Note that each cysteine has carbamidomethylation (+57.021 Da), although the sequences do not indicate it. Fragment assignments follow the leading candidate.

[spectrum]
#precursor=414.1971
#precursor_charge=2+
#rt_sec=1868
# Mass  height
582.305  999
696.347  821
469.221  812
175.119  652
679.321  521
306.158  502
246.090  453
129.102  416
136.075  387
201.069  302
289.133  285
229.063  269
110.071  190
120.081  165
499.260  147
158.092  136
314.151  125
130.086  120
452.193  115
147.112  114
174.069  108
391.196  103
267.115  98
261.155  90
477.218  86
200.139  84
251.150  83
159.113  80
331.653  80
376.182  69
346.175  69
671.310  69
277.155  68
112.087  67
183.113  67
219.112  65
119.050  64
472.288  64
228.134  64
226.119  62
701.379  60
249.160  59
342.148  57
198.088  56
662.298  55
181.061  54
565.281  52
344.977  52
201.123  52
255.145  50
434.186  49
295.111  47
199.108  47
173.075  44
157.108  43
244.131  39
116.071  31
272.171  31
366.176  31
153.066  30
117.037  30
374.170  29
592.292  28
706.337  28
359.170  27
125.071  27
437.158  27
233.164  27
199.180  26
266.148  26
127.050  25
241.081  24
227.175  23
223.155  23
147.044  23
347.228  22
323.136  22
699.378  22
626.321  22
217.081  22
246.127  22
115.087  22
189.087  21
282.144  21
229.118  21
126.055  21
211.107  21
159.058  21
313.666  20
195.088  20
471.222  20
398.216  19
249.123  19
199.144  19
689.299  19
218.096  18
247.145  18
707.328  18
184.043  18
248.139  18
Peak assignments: {"175.119": "y1+ +R", "306.158": "y2+ +M", "469.221": "y3+ +Y", "582.305": "y4+ +L", "696.347": "y5+ +N", "246.090": "b2+ +MN", "359.170": "b3+ +L", "157.108": "y1-H2O+", "158.092": "y1-NH3+", "289.133": "y2-NH3+", "452.193": "y3-NH3+", "565.281": "y4-NH3+", "679.321": "y5-NH3+", "229.063": "b2-NH3+", "342.148": "b3-NH3+", "218.096": "a2+", "200.139": "internal-NL-CO", "228.134": "internal-NL", "249.160": "internal-LY-CO", "267.115": "internal-YM-CO", "277.155": "internal-LY", "295.111": "internal-YM", "391.196": "internal-NLY", "112.087": "R-NH3 immonium", "136.075": "Y immonium"}
Sequence: MNLYMR [0.98]
Modified residues: none; Error: -4.0 ppm; Cleavages seen: 5 of 5; Measured neutral mass: 826.380 Da; Order not shown by the fragments: none

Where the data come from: organism=Homo sapiens. How were the ions fragmented? By HCD.